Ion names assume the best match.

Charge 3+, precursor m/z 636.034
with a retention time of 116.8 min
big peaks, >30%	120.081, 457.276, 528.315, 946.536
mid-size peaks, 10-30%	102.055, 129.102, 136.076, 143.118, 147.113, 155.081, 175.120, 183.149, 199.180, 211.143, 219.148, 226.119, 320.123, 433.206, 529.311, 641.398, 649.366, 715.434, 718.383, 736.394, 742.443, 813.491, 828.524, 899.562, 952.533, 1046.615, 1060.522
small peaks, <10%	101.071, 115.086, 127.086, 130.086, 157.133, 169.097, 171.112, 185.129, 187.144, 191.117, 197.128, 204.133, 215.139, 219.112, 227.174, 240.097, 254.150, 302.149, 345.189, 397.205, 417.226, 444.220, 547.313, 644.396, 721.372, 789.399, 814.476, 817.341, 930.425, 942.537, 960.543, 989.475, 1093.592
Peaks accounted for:
F immonium 120.081
y5+ 457.276
b9+ 946.536
y6+ 528.315
internal-PI-CO 183.149
b7+ 736.394
y8+ 742.443
y1-H2O+ 129.102
y7+ 641.398
internal-APG 226.119
y9+ 813.491
internal-PI 211.143
y1+ 147.113
internal-PG 155.081
a2+ 143.118
b7-H2O+ 718.383
b6+ 649.366
E immonium 102.055
y10+ 960.543
b10+ 1093.592
internal-PG-CO 127.086
y2+ 204.133
b2+ 171.112
internal-TL 215.139
internal-LA-CO 157.133
y10-H2O+ 942.537
internal-TL-CO 187.144
internal-TL-H2O 197.128
b10++ 547.313
internal-AP 169.097
b8++ 417.226
internal-FA 219.112
internal-LA 185.129
internal-FA-CO 191.117
internal-PGV 254.150
y1-NH3+ 130.086
Putative peptide: GIVEHLSPIFATLAPGVGK (confidence 99%)
Monoisotopic mass: 1905.0724 Da; Intensity explained: 68%; Backbone bonds with an ion: 12 of 18; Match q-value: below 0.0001

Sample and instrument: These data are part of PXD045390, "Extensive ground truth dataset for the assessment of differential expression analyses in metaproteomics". Cleaved with trypsin. Recorded with HCD fragmentation (instrument: Orbitrap Exploris 480).